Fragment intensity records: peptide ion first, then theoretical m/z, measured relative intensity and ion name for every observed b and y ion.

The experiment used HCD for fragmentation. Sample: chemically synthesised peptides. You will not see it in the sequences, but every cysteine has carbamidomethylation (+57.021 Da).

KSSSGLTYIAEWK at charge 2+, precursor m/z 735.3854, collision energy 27
- 147.1128 (26) <y1>,
- 216.1343 (18) <b2>,
- 303.1663 (5) <b3>,
- 333.1921 (100) <y2>,
- 390.1983 (4) <b4>,
- 447.2198 (4) <b5>,
- 462.2347 (18) <y3>,
- 469.2531 (2) <b9^2>,
- 504.7717 (2) <b10^2>,
- 533.2719 (33) <y4>,
- 560.3038 (15) <b6>,
- 569.2930 (2) <b11^2>,
- 646.3559 (17) <y5>,
- 661.3515 (15) <b7>,
- 662.3326 (6) <b12^2>,
- 671.3379 (1) <y12^2>,
- 809.4192 (22) <y6>,
- 824.4149 (15) <b8>,
- 910.4669 (35) <y7>,
- 937.4989 (26) <b9>,
- 1008.5360 (18) <b10>,
- 1023.5510 (8) <y8>,
- 1080.5724 (20) <y9>,
- 1137.5786 (88) <b11>,
- 1167.6045 (18) <y10>,
- 1254.6365 (44) <y11>,
- 1323.6580 (22) <b12>,
- 1341.6685 (69) <y12>

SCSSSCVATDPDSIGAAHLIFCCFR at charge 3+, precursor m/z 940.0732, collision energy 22
- 248.0699 (56) <b2>,
- 335.1020 (23) <b3>,
- 422.1340 (13) <b4>,
- 509.1660 (17) <b5>,
- 669.1967 (13) <b6>,
- 768.2651 (32) <b7>,
- 839.3022 (25) <b8>,
- 882.4214 (64) <y15^2>,
- 902.4011 (18) <y6>,
- 990.4587 (68) <y17^2>,
- 1025.9773 (100) <y18^2>,
- 1055.3768 (12) <b10>,
- 1075.5115 (30) <y19^2>,
- 1155.5269 (26) <y20^2>,
- 1199.0428 (16) <y21^2>,
- 1242.5588 (14) <y22^2>,
- 1286.0748 (21) <y23^2>

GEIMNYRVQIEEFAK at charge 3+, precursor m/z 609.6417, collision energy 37
- 147.1128 (77) <y1>,
- 187.0713 (92) <b2>,
- 218.1499 (80) <y2>,
- 300.1554 (27) <b3>,
- 365.2183 (47) <y3>,
- 494.2609 (20) <y4>,
- 560.3115 (11) <y9^2>,
- 623.3035 (21) <y5>,
- 641.8431 (26) <y10^2>,
- 698.8646 (80) <y11^2>,
- 736.3876 (15) <y6>,
- 764.3848 (100) <y12^2>,
- 820.9269 (43) <y13^2>,
- 864.4462 (8) <y7>,
- 963.5146 (7) <y8>,
- 1091.5303 (2) <b9>,
- 1119.6157 (7) <y9>,
- 1396.7219 (4) <y11>

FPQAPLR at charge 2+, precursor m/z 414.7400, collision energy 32
- 175.1190 (16) <y1>,
- 245.1284 (6) <b2>,
- 288.2030 (3) <y2>,
- 341.2057 (100) <y6^2>,
- 373.1870 (3) <b3>,
- 385.2558 (22) <y3>,
- 444.2242 (6) <b4>,
- 456.2929 (43) <y4>,
- 584.3515 (51) <y5>,
- 681.4042 (17) <y6>

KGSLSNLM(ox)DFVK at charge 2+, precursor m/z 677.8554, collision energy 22
- 147.1128 (91) <y1>,
- 186.1237 (35) <b2>,
- 246.1812 (32) <y2>,
- 386.2398 (28) <b4>,
- 393.2496 (100) <y3>,
- 473.2718 (11) <b5>,
- 481.7342 (19) <b9^2>,
- 508.2766 (12) <y4>,
- 555.2684 (36) <b10^2>,
- 587.3148 (14) <b6>,
- 604.8026 (28) <b11^2>,
- 613.8079 (10) <y11^2>,
- 655.3120 (23) <y5>,
- 700.3988 (13) <b7>,
- 768.3961 (12) <y6>,
- 847.4342 (17) <b8>,
- 882.4390 (17) <y7>,
- 962.4612 (99) <b9>,
- 969.4710 (44) <y8>,
- 1082.5551 (9) <y9>,
- 1109.5295 (52) <b10>,
- 1169.5870 (16) <y10>,
- 1208.5980 (90) <b11>,
- 1226.6085 (98) <y11>

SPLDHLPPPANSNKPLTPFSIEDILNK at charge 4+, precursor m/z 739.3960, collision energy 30
- 147.1128 (7) <y1>,
- 185.0921 (4) <b2>,
- 244.1656 (1) <y4^2>,
- 261.1557 (26) <y2>,
- 298.1761 (1) <b3>,
- 374.2398 (18) <y3>,
- 380.7030 (27) <b7^2>,
- 413.2031 (2) <b4>,
- 422.7424 (5) <y7^2>,
- 429.2294 (46) <b8^2>,
- 477.7558 (12) <b9^2>,
- 487.3239 (15) <y4>,
- 513.2744 (10) <b10^2>,
- 550.2620 (14) <b5>,
- 570.2958 (5) <b11^2>,
- 588.3190 (47) <y10^2>,
- 593.9844 (2) <b17^3>,
- 602.3508 (32) <y5>,
- 613.8118 (5) <b12^2>,
- 626.3354 (2) <b18^3>,
- 663.3461 (100) <b6>,
- 670.8333 (4) <b13^2>,
- 675.3582 (2) <b19^3>,
- 731.3934 (70) <y6>,
- 732.3951 (28) <y20^3>,
- 734.8808 (4) <b14^2>,
- 760.3988 (27) <b7>,
- 764.7460 (5) <y21^3>,
- 839.9492 (7) <b16^2>,
- 844.4775 (30) <y7>,
- 857.4516 (10) <b8>,
- 890.4730 (43) <b17^2>,
- 908.4962 (5) <y16^2>,
- 931.5095 (65) <y8>,
- 965.5176 (8) <y17^2>,
- 1001.0362 (5) <y18^2>,
- 1012.5336 (6) <b19^2>,
- 1025.5415 (10) <b10>,
- 1049.5626 (12) <y19^2>,
- 1056.0497 (8) <b20^2>,
- 1078.5779 (16) <y9>,
- 1098.0890 (2) <y20^2>,
- 1139.5844 (6) <b11>,
- 1175.6306 (18) <y10>,
- 1234.6265 (2) <b23^2>,
- 1340.6593 (3) <b13>,
- 1486.8152 (6) <y13>

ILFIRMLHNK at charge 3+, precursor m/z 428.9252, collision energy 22
- 147.1128 (2) <y1>,
- 227.1754 (13) <b2>,
- 261.1557 (4) <y2>,
- 374.2438 (1) <b3>,
- 398.2146 (1) <y3>,
- 399.7238 (1) <y6^2>,
- 456.2658 (4) <y7^2>,
- 529.8000 (100) <y8^2>,
- 569.8313 (1) <b9^2>,
- 586.3420 (54) <y9^2>,
- 798.4403 (1) <y6>,
- 911.5244 (1) <y7>

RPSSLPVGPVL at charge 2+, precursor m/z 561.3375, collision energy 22
- 132.1019 (5) <y1>,
- 231.1703 (1) <y2>,
- 319.6847 (1) <b6^2>,
- 328.2231 (29) <y3>,
- 341.1932 (1) <b3>,
- 369.2189 (1) <b7^2>,
- 385.2445 (40) <y4>,
- 397.7296 (15) <b8^2>,
- 428.2252 (2) <b4>,
- 446.2560 (55) <b9^2>,
- 484.3130 (1) <y5>,
- 495.7902 (100) <b10^2>,
- 541.3093 (31) <b5>,
- 581.3657 (24) <y6>,
- 638.3621 (2) <b6>,
- 694.4498 (1) <y7>,
- 737.4304 (69) <b7>,
- 794.4519 (65) <b8>,
- 990.5731 (14) <b10>

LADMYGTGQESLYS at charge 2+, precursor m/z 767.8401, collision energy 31
- 185.1284 (20) <b2>,
- 269.1132 (100) <y2>,
- 300.1554 (78) <b3>,
- 431.1959 (14) <b4>,
- 469.2293 (3) <y4>,
- 594.2592 (23) <b5>,
- 651.2807 (6) <b6>,
- 752.3284 (13) <b7>,
- 809.3498 (3) <b8>,
- 937.4084 (10) <b9>,
- 941.4211 (7) <y9>,
- 1066.4509 (15) <b10>,
- 1153.4830 (17) <b11>,
- 1266.5671 (9) <b12>

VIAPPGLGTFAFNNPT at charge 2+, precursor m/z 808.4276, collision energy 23
- 213.1598 (19) <b2>,
- 217.1183 (100) <y2>,
- 284.1969 (26) <b3>,
- 331.1612 (17) <y3>,
- 381.2496 (5) <b4>,
- 445.2041 (6) <y4>,
- 592.2725 (11) <y5>,
- 648.4079 (29) <b7>,
- 663.3097 (9) <y6>,
- 806.4771 (7) <b9>,
- 810.3781 (4) <y7>,
- 953.5455 (8) <b10>,
- 968.4472 (12) <y9>,
- 1024.5826 (18) <b11>,
- 1171.6510 (17) <b12>,
- 1285.6940 (8) <b13>,
- 1332.6583 (30) <y13>,
- 1399.7368 (56) <b14>